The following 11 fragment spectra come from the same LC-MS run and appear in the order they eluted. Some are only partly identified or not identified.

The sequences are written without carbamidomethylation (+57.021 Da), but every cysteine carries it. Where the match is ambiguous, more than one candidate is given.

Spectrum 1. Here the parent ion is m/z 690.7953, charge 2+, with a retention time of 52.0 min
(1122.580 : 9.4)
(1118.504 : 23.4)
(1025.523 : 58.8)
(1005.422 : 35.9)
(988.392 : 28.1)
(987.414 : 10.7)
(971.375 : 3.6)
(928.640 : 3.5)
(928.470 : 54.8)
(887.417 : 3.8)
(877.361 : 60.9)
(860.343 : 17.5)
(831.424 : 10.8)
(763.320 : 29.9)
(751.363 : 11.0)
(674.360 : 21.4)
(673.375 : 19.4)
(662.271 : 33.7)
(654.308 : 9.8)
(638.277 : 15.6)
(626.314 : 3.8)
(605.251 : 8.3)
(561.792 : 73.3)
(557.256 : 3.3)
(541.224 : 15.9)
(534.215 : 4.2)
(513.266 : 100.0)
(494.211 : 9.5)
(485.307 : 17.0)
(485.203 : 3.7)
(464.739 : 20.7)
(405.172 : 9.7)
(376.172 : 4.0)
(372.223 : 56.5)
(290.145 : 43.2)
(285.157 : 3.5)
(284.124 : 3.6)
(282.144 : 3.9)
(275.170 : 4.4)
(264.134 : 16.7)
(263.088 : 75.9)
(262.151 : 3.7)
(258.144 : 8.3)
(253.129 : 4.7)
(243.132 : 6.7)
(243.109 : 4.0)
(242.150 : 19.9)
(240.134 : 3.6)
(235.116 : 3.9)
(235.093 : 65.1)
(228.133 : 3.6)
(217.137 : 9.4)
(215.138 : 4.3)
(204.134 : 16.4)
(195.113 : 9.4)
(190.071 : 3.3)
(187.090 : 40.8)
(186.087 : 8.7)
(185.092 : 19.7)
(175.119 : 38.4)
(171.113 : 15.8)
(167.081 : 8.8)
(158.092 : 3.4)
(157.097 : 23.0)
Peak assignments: nothing assigned
Proposed sequence: not identified
Observed mass: 1379.576 Da
Some peaks fit a peptide that may have been co-isolated: VASPPPGSSDIPAGK (2+), giving b2 171.113, y2 204.134, b3 258.144, y3 275.170, y4 372.223, y5 485.307, y9 831.424, y10 928.470, y11 1025.523, y12 1122.580

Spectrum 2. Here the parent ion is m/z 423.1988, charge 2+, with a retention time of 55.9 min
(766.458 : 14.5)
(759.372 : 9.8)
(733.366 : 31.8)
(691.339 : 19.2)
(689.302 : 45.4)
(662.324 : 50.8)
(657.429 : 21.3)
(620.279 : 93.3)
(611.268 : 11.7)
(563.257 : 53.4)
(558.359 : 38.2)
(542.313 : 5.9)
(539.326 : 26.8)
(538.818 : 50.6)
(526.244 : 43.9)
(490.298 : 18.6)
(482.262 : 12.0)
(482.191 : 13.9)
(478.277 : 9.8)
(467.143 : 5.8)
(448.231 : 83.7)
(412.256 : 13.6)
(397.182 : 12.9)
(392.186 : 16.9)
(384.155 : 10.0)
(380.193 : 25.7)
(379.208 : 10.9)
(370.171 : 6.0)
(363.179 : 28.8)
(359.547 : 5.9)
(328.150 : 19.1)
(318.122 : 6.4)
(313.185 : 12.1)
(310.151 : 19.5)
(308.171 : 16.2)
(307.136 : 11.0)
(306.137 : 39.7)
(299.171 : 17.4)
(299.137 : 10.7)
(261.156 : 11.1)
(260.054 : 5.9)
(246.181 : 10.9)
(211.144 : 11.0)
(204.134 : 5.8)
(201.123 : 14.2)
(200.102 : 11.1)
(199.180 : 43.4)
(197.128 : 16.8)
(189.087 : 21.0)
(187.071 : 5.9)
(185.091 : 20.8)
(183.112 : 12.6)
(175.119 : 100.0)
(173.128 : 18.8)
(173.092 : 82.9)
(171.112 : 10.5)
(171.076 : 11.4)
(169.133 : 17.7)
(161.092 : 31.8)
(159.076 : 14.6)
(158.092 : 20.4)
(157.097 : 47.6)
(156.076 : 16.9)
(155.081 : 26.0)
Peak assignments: y1 175.119, y3 363.179, y4 526.244, y5 689.302, b2 157.097, y1-NH3 158.092
Proposed sequence: GVYYGMR
Confidence in the match: weak
Close rivals: none in contention
Observed mass: 844.383 Da
Probable second peptide in the scan: IIGDICR (2+), giving y3 448.231, y4 563.257, y5 620.279, y6 733.366

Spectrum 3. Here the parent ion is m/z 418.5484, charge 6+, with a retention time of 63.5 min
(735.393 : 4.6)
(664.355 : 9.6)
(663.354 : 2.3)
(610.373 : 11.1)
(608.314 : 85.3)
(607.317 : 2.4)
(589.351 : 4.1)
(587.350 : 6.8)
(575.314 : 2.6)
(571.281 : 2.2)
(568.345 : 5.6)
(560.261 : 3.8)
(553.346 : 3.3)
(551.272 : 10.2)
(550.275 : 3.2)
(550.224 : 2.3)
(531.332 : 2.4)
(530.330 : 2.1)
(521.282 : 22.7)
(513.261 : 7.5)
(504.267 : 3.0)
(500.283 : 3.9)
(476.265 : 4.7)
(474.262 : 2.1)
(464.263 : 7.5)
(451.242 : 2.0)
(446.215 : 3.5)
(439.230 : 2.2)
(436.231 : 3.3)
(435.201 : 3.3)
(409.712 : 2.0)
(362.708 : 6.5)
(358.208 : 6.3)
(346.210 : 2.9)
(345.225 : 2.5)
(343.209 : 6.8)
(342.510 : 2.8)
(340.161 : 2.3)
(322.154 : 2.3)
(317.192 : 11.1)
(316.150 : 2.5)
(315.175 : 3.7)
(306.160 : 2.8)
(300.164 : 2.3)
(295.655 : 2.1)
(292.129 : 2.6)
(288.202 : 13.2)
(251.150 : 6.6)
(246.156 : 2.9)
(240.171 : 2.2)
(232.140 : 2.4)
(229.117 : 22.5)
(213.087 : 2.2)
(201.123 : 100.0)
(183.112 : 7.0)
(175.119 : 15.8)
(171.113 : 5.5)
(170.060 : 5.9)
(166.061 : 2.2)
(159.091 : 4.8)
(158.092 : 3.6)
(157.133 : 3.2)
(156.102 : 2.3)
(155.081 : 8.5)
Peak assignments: nothing assigned
Proposed sequence: unknown
Observed mass: 2505.247 Da
Some peaks fit a peptide that may have been co-isolated: TTHVPAIALAQK (3+), giving b3 340.161, y3 346.210, b4 439.230, y5 530.330, b6 607.317

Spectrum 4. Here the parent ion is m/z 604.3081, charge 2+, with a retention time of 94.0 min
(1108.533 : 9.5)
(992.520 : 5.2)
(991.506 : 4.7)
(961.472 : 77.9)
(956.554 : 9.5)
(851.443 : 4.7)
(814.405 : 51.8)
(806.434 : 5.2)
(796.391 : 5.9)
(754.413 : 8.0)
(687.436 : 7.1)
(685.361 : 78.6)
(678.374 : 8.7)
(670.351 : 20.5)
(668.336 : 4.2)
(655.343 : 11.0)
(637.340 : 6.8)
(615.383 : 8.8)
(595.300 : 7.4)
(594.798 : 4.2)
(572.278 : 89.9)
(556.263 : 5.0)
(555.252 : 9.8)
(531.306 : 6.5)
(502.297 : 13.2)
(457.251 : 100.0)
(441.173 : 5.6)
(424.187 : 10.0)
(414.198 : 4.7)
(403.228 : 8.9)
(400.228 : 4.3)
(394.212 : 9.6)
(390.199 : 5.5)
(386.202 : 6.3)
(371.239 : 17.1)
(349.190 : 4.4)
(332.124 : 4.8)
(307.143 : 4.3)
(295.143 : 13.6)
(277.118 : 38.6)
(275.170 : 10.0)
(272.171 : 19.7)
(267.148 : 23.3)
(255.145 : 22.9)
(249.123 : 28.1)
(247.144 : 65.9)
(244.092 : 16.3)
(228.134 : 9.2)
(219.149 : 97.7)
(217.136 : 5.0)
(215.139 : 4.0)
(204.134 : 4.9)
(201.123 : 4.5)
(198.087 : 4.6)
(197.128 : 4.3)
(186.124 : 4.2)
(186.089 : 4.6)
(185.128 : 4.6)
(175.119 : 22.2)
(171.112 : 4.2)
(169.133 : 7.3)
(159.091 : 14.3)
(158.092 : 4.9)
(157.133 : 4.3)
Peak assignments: nothing assigned
Proposed sequence: not identified
Observed mass: 1206.602 Da
Some peaks fit a peptide that may have been co-isolated: AAVQEGVVVGGGVALVQAGK (3+), giving y2 204.134, y3 275.170, y4 403.228, y5 502.297, y6 615.383, b7 655.343, b8 754.413, y11 956.554

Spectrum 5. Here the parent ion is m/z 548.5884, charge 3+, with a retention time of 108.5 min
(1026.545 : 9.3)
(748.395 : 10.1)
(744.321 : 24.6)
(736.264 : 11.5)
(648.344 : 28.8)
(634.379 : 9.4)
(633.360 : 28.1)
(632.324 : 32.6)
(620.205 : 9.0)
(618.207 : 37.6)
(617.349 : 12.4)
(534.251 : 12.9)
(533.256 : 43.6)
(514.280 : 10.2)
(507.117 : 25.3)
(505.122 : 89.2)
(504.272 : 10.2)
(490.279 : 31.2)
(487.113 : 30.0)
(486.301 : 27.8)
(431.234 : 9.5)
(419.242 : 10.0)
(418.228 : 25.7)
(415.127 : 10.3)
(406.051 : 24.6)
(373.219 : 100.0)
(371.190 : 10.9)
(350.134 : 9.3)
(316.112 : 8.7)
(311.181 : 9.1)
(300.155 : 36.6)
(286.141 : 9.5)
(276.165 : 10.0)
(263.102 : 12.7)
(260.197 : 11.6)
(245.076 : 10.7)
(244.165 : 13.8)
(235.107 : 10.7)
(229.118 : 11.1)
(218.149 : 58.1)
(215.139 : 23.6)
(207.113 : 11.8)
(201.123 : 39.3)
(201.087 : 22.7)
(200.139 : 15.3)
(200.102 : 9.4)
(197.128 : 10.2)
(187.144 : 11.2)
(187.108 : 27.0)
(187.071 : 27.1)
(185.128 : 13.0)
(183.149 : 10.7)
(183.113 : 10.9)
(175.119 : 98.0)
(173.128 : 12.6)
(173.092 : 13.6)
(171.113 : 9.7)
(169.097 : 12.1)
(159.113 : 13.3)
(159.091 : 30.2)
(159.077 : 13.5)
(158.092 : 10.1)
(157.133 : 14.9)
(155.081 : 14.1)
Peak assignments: nothing assigned
Proposed sequence: none found
Observed mass: 1642.743 Da

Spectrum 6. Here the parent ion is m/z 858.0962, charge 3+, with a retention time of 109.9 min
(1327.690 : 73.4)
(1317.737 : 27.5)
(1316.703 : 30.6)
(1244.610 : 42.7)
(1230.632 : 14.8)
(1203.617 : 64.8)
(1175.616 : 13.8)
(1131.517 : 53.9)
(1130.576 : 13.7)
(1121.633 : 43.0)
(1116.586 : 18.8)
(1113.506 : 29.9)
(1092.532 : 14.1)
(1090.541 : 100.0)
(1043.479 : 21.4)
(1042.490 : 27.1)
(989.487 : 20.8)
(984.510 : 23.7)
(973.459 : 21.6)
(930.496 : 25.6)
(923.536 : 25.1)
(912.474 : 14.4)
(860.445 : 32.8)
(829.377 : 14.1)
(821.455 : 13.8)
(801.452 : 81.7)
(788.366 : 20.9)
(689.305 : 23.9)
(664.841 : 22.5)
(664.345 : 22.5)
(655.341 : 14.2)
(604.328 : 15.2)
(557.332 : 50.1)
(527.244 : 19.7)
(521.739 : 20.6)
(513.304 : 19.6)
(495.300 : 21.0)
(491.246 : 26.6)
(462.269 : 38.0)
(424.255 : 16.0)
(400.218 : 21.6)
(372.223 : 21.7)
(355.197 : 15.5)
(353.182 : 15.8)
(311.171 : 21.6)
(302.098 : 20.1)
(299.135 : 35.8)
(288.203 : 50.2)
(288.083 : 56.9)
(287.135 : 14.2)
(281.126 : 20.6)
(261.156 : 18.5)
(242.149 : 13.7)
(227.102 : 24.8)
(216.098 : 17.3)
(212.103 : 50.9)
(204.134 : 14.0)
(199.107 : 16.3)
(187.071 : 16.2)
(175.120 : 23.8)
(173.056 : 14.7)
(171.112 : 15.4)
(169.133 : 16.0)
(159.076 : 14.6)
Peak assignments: y5 557.332, y7 801.452, y8 930.496, y10 1116.586, y11 1230.632, y12 1327.690, y12++ 664.345, b5 689.305, b6 788.366, b8 973.459, b10 1131.517, b11 1244.610, y8-H2O 912.474, y12-H2O++ 655.341, y22-H2O++ 1203.617, b9-H2O 1042.490, b9-H2O++ 521.739, b10-H2O 1113.506, int. PNS-H2O 281.126, int. PNS 299.135, int. PNSVE 527.244, y12++ iso1 664.841
Proposed sequence: FQEHFVNASAIPNSVEPFPELAK picked at isotope +1
Confidence in the match: strong
Close rivals: none in contention
Modified residues: none | Observed mass: 2571.267 Da (M+1 peak) | Residues the ladder does not order: F1-F5, N7-A8, S9-A10, S14-V15, P17-F18, P19-K23

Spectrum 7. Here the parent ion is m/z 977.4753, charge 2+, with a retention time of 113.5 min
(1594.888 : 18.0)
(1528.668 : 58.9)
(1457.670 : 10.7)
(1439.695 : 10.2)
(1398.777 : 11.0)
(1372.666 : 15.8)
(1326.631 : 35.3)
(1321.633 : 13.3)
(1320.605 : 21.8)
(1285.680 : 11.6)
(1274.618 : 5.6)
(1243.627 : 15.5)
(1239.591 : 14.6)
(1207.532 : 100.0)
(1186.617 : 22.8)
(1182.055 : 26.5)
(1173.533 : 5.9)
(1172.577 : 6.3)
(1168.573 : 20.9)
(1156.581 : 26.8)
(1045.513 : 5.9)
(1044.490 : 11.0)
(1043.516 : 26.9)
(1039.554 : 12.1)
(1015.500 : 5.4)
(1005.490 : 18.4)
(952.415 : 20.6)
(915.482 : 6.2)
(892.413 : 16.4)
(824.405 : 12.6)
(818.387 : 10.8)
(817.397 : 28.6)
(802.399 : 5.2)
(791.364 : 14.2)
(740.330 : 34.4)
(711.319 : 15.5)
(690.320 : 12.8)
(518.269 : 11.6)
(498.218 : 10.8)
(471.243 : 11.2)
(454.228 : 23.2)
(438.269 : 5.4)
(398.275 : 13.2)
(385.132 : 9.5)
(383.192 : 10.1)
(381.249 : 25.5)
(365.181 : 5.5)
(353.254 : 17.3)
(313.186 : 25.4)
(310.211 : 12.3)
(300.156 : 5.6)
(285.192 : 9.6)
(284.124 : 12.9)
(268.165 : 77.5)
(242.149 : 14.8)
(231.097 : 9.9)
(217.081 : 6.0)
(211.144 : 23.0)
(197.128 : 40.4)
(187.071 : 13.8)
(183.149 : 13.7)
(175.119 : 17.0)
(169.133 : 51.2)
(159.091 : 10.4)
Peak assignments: y1 175.119, y6 711.319, y7 824.405, y13 1528.668, b4 313.186, b12 1243.627, a4 285.192
Proposed sequence: AALGLPTDDEFIAAYCAR
Confidence in the match: moderate
Close rivals: none in contention
Observed mass: 1952.936 Da

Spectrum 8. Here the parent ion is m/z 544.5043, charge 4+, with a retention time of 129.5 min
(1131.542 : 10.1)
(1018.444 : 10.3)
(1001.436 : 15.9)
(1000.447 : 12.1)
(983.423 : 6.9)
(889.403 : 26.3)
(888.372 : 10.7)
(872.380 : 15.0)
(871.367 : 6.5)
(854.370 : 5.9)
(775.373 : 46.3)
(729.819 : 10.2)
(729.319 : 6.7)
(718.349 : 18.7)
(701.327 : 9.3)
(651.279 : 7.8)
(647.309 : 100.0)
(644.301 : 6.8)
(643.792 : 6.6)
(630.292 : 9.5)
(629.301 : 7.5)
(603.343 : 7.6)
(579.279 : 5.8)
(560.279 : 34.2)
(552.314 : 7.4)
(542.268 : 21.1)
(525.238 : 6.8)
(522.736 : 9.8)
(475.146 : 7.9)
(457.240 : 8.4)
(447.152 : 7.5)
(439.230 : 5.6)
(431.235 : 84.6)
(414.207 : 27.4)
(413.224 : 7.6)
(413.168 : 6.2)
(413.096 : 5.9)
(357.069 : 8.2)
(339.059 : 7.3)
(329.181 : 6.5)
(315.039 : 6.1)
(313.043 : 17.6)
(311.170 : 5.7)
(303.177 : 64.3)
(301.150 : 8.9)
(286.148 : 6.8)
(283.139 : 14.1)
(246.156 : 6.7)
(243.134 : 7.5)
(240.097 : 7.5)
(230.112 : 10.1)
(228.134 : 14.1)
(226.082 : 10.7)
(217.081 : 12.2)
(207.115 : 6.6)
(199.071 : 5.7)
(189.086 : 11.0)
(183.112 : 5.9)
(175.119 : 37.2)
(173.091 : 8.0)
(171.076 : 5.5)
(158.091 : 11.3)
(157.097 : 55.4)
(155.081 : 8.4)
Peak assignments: nothing assigned
Proposed sequence: unknown
Observed mass: 2173.988 Da

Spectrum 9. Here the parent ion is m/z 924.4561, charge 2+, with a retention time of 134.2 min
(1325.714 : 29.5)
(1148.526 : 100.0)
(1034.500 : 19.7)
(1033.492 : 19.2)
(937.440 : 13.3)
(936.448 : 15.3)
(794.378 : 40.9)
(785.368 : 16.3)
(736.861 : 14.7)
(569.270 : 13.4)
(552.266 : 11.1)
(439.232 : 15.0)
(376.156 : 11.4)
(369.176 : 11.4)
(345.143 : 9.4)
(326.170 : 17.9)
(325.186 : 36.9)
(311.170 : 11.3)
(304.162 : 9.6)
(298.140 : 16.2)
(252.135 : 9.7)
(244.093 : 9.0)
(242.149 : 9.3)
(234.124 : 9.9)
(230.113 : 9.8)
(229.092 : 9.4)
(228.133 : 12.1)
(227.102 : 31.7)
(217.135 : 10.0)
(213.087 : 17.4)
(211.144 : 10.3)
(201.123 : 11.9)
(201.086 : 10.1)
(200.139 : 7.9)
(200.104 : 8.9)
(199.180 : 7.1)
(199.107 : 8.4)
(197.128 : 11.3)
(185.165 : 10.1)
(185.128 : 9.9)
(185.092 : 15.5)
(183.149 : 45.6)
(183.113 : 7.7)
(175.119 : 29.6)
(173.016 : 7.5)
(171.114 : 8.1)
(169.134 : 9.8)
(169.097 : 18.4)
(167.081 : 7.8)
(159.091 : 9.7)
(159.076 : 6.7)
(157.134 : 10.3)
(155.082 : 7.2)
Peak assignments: nothing assigned
Proposed sequence: unknown
Observed mass: 1846.898 Da

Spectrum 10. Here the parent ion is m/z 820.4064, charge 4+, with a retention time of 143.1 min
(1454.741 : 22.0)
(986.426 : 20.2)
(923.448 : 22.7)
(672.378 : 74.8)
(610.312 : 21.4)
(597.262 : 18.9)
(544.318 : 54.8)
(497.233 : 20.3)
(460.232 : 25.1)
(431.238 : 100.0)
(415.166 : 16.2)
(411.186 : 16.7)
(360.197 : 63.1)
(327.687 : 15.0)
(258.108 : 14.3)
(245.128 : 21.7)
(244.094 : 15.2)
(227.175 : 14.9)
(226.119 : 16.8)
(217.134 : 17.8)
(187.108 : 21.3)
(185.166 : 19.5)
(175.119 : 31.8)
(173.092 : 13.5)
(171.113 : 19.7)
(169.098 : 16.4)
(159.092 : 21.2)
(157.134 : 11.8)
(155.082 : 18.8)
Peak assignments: nothing assigned
Proposed sequence: unidentified
Observed mass: 3277.596 Da

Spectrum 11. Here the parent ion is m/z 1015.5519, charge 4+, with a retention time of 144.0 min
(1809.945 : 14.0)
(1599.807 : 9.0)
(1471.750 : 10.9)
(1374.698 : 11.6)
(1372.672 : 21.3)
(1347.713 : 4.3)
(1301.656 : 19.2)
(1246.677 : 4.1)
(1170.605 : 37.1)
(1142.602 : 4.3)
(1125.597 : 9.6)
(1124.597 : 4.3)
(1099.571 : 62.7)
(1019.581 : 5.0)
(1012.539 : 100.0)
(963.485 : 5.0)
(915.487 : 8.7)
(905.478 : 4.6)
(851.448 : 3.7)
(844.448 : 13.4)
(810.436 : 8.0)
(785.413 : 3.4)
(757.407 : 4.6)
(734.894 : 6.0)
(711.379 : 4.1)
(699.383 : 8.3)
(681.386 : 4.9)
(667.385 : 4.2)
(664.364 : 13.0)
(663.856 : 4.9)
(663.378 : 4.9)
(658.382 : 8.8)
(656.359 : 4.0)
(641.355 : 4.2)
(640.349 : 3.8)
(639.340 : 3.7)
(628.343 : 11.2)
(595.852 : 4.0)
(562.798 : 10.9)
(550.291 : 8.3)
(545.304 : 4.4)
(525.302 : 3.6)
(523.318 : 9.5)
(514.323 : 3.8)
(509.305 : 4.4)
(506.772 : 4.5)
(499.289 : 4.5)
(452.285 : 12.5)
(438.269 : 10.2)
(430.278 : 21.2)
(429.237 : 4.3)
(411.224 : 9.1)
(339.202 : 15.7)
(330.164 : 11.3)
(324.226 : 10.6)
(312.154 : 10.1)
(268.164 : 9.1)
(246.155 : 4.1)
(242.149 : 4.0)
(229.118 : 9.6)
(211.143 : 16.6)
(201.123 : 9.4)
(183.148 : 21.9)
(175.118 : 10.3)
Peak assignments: nothing assigned
Proposed sequence: unassigned
Observed mass: 4058.178 Da

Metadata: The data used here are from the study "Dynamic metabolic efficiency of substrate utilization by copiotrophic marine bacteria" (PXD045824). Species listed for the study: Alteromonas macleodii and Ruegeria pomeroyi DSS-3. Digested with trypsin. The peptides were measured on Orbitrap Fusion.